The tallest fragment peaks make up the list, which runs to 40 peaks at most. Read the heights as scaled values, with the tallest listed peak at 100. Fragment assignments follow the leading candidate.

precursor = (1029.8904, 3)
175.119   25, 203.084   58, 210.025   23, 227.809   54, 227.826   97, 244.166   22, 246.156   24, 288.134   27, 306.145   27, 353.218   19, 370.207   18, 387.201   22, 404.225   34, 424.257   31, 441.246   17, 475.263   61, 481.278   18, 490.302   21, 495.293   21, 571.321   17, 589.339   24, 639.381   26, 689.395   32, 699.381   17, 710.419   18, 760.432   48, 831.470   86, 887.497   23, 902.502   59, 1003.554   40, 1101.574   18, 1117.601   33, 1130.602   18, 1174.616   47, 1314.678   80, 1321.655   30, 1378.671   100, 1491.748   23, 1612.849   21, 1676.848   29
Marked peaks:
175.119	y1
246.156	y2
404.225	y4
475.263	y5
689.395	y7
760.432	y8
831.470	y9
902.502	y10
1003.554	y11
1117.601	y12
1174.616	y13
1321.655	y14
1378.671	y15
1491.748	y16
1676.848	y19
306.145	b3
589.339	b6
887.497	b10
1314.678	y15-CH4SO
1612.849	y19-CH4SO
288.134	b3-H2O
387.201	b4-H2O
571.321	b6-H2O
699.381	b8-H2O
Ranked matches:
1) AFSVLAAGLGLGVAALGGAIGM[Oxidation]GNTAAATIAGTAR: 99%
PTMs: oxidation on M22
Formula: C134H227N39O42S
Precursor error: -1.7 ppm
Cleavages seen: 18 of 34
Taxon: Campylobacter jejuni
Measured neutral mass: 3086.649 Da

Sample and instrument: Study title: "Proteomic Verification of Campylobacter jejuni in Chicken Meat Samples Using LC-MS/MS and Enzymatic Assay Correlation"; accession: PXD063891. Sample organism: Campylobacter jejuni. Digestion was done with trypsin. Instrument: Orbitrap Exploris 240.